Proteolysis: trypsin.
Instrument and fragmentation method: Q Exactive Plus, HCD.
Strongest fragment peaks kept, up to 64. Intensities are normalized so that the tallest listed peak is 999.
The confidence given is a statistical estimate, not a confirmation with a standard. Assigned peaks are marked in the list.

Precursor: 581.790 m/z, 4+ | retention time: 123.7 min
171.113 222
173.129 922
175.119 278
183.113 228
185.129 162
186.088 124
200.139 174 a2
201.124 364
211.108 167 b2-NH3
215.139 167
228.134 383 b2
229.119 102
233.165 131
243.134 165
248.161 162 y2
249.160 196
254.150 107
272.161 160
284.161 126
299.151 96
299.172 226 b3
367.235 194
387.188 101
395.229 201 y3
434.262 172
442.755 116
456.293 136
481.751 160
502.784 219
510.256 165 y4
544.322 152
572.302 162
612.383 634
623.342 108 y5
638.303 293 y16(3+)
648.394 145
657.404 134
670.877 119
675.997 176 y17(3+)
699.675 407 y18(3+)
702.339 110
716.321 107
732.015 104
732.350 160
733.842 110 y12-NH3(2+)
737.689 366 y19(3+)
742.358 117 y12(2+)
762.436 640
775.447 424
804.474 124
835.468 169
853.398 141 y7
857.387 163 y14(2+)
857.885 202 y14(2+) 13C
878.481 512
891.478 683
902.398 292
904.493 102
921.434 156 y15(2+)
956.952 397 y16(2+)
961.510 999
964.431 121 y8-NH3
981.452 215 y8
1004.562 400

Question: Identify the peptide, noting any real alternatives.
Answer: LNAIAKDDSWTKQDDIDFTK - 0.99
Further peaks fit a co-eluting peptide: SIGEYPLLNR (2+), giving y1 175.119 | b2 201.124 | b4 387.188 | y5 612.383 | y6 775.447 | y7 904.493 | y8 961.510